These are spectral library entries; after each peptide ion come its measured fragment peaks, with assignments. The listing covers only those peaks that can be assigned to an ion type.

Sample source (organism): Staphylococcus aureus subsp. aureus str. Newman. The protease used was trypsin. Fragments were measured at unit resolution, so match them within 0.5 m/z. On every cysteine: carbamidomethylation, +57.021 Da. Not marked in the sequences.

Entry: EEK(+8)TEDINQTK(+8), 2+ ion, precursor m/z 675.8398
	377.2 1% (b3-H2O)
	498.3 4% (y4)
	546.8 5% (y9++)
	611.4 47% (y5)
	666.8 100% (parent-H2O++)
	722.3 3% (b6-H2O)
	726.4 4% (y6)
	740.5 2% (b6)
	855.5 4% (y7)
	956.6 9% (y8)
Confidence: almost certain, 99%

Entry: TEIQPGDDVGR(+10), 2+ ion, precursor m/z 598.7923
	203.1 3% (a2)
	231.1 12% (b2)
	242.2 8% (y2)
	341.3 1% (y3)
	344.2 9% (b3)
	418.3 5% (y8-H2O++)
	427.3 2% (y8++)
	454.3 3% (b4-H2O)
	456.3 2% (y4)
	472.3 19% (b4)
	483.8 13% (y9++)
	569.4 3% (b5)
	589.6 17% (parent-H2O++)
	628.5 2% (y6)
	724.5 11% (b7-NH3)
	725.5 100% (y7)
	726.6 3% (y7 iso1)
	741.5 2% (b7)
	835.5 1% (y8-H2O)
	836.4 3% (y8-NH3)
	853.5 14% (y8)
	955.6 1% (b9)
	966.6 8% (y9)
Confidence: almost certain, 99%

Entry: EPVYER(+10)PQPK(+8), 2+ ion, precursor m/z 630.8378
	252.2 1% (y2)
	566.3 11% (y9++)
	621.8 100% (parent-H2O++)
	643.5 2% (y5)
	766.5 1% (b6-H2O)
	991.6 4% (b8-H2O)
Confidence: almost certain, 99%

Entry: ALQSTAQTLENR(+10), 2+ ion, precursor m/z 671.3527
	299.2 12% (y2)
	313.3 9% (b3)
	400.3 5% (b4)
	428.3 35% (y3)
	483.3 11% (b5-H2O)
	501.3 11% (b5)
	541.4 19% (y4)
	554.4 14% (b6-H2O)
	570.4 47% (y10-H2O++)
	572.3 13% (b6)
	579.3 54% (y10++)
	642.5 36% (y5)
	662.2 100% (parent-H2O++)
	700.3 9% (b7)
	752.5 11% (y6-H2O)
	770.5 51% (y6)
	801.4 12% (b8)
	823.5 7% (y7-H2O)
	841.5 72% (y7)
	896.5 13% (b9-H2O)
	914.6 15% (b9)
	942.5 25% (y8)
	1011.6 8% (y9-H2O)
	1029.6 48% (y9)
	1043.6 13% (b10)
	1157.8 12% (y10 or b11)
Confidence: almost certain, 99%